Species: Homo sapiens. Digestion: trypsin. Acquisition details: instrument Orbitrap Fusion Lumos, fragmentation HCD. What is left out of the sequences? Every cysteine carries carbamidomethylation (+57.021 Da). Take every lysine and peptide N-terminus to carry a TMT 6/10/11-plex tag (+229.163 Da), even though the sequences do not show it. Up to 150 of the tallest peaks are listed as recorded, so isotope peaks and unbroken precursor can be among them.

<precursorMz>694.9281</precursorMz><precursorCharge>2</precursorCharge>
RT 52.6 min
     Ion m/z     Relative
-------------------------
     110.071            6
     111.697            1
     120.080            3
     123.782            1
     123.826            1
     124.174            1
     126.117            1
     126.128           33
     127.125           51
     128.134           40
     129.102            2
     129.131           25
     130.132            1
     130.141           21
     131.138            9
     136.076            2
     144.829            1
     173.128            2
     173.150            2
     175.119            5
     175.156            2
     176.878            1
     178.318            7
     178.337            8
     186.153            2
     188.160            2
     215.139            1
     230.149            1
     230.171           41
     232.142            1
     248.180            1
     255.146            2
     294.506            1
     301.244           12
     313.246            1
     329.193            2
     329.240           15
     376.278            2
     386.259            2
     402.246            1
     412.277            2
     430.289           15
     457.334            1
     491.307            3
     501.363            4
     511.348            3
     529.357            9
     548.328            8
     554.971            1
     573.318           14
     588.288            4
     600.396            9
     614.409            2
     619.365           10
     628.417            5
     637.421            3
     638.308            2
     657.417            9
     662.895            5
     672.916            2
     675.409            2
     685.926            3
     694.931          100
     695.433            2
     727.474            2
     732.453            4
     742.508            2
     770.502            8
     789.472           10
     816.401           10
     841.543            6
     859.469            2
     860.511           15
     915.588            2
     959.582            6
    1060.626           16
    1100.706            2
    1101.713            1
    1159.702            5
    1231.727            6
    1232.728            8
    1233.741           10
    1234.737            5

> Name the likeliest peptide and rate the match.
VTVAGLAGKD (very strong)

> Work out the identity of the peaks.
* 491.307 = y2
* 548.328 = y3
* 619.365 = y4
* 732.453 = y5
* 789.472 = y6
* 860.511 = y7
* 959.582 = y8
* 1060.626 = y9
* 329.240 = b1
* 430.289 = b2
* 529.357 = b3
* 600.396 = b4
* 657.417 = b5
* 770.502 = b6
* 841.543 = b7
* 628.417 = b9^2+
* 412.277 = b2-H2O
* 511.348 = b3-H2O
* 301.244 = a1
* 501.363 = a3
* 742.508 = a6
* 685.926 = parent-H2O^2+
* 694.931 = parent^2+
* 230.171 = tag ion
* 126.117 = tag reporter
* 126.128 = tag reporter
* 127.125 = tag reporter
* 128.134 = tag reporter
* 129.131 = tag reporter
* 130.132 = tag reporter
* 130.141 = tag reporter
* 131.138 = tag reporter
* 695.433 = parent^2+ 13C